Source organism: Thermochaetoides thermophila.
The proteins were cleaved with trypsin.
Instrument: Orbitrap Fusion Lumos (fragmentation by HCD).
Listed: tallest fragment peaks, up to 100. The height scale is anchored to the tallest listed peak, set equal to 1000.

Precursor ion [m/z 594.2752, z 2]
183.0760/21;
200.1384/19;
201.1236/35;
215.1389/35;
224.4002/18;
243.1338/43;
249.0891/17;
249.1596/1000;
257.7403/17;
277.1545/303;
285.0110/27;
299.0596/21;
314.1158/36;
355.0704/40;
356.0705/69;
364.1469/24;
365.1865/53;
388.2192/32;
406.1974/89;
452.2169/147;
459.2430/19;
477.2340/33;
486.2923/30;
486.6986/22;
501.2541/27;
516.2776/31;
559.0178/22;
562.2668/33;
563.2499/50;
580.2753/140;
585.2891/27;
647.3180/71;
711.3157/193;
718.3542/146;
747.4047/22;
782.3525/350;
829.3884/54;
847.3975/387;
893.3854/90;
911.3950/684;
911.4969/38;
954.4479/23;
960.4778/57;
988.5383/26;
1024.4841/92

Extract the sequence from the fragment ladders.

Converting the precursor at m/z 594.2752 (2+) to neutral mass gives 1186.536 Da.

y series read C-terminus first; origin at water plus a proton (19.018):
y? 365.1865: +346.1687 = unidentified residues
y? 452.2169: +87.0304 = S
y? 580.2753: +128.0584 = Q
y? 711.3157: +131.0404 = M
y? 782.3525: +71.0368 = A
y? 911.3950: +129.0425 = E
y? 1024.4841: +113.0891 = L/I
The last y ion falls 163.06 short of MH+, which corresponds to Y

Reading the b ions from the N-terminus, with a proton (1.007) as the start:
b2 277.1545: +276.1472 = possibly L/I + Y (order not shown)
b3 406.1974: +129.0429 = E
b4 477.2340: +71.0366 = A

Reading, N- to C-terminus: YLEAMQS[346.1687 Da] (unresolved stretches are given as masses). Mass does not tell L from I, so L stands for either.

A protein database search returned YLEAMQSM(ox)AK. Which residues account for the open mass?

M(ox)AK accounts for the 346.1687 gap (calc. 346.167).
The whole peptide comes to 1186.536 Da, against 1186.536 measured.

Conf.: secure, 99%
Peak identities: 200.1384 -> y2-H2O | 201.1236 -> y2-NH3 | 215.1389 -> internal-LE-CO | 243.1338 -> internal-LE | 249.1596 -> a2 | 277.1545 -> b2 | 365.1865 -> y3 | 388.2192 -> y4-CH4SO | 406.1974 -> b3 | 452.2169 -> y4 | 477.2340 -> b4 | 516.2776 -> y5-CH4SO | 562.2668 -> y5-H2O | 563.2499 -> y5-NH3 | 580.2753 -> y5 | 647.3180 -> y6-CH4SO | 711.3157 -> y6 | 718.3542 -> y7-CH4SO | 782.3525 -> y7 | 847.3975 -> y8-CH4SO | 893.3854 -> y8-H2O | 911.3950 -> y8 | 960.4778 -> y9-CH4SO | 1024.4841 -> y9